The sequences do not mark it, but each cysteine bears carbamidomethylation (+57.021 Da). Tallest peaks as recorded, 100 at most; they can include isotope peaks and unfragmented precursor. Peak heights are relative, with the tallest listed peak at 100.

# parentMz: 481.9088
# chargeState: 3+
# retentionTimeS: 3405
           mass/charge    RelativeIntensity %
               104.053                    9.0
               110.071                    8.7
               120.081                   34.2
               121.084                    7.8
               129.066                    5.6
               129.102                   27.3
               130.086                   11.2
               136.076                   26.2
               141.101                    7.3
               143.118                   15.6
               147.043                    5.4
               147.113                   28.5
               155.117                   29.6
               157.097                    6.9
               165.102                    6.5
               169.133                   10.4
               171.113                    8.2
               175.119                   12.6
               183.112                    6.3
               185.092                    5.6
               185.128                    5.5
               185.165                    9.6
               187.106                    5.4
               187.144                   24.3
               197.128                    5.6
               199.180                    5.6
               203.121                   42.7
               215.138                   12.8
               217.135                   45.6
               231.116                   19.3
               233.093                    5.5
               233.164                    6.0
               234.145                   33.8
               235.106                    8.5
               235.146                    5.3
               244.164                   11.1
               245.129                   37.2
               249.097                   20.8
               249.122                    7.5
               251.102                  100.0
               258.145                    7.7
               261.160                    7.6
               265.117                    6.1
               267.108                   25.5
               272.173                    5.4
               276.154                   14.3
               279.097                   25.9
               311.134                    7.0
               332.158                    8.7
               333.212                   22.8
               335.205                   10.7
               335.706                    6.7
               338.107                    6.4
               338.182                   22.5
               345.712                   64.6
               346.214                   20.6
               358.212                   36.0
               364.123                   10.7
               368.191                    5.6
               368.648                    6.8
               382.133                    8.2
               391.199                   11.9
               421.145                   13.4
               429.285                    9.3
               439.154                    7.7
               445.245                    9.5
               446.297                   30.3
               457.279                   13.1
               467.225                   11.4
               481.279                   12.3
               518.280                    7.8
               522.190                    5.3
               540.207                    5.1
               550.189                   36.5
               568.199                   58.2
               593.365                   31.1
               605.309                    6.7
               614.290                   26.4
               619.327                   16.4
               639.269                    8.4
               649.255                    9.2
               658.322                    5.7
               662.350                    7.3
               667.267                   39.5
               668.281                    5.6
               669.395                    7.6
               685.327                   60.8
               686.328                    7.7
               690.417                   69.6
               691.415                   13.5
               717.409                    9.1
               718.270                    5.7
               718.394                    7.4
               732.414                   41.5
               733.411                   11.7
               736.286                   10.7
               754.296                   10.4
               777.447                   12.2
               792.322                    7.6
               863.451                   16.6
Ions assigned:
m/z 110.071: imm H
m/z 120.081: imm F
m/z 121.084: imm F isotope
m/z 129.102: y1-H2O
m/z 130.086: y1-NH3
m/z 147.113: y1
m/z 215.138: y4-NH3^2+
m/z 234.145: y2
m/z 235.146: y2 isotope
m/z 249.097: b2-H2O
m/z 267.108: b2
m/z 332.158: int(SPF)
m/z 333.212: y3
m/z 345.712: y6^2+
m/z 346.214: y6^2+ isotope
m/z 358.212: int(PFL)
m/z 364.123: b3-H2O
m/z 368.648: b7-H2O^2+
m/z 382.133: b3
m/z 421.145: b4-H2O
m/z 439.154: b4
m/z 445.245: int(SPFL)
m/z 446.297: y4
m/z 457.279: int(PFLV)
m/z 540.207: a5
m/z 550.189: b5-H2O
m/z 568.199: b5
m/z 593.365: y5
m/z 639.269: a6
m/z 649.255: b6-H2O
m/z 667.267: b6
m/z 690.417: y6
m/z 691.415: y6 isotope
m/z 736.286: b7-H2O
m/z 754.296: b7
m/z 777.447: y7
Best candidate: EHDGEVSPFLVSK
Probability: 0.99
Modified residues: none
Mass error: +0.3 ppm
Explained intensity: 46%
Bonds covered: 11 of 12
Observed mass: 1442.705 Da
Order taken from the database: E1-H2

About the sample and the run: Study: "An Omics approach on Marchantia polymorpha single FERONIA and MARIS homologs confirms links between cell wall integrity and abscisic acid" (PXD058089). The sample analysed here came from Marchantia polymorpha. Experimental condition: run type: fraction series; material: thallus with rhizoids; pooled conditions: Tak-1, Tak-2, Mpfer-1, Mpmri-1; extract: strong cation exchange fractionation; fraction: SCX fraction 6. Digestion was done with trypsin. Acquisition: HCD on Q Exactive Plus.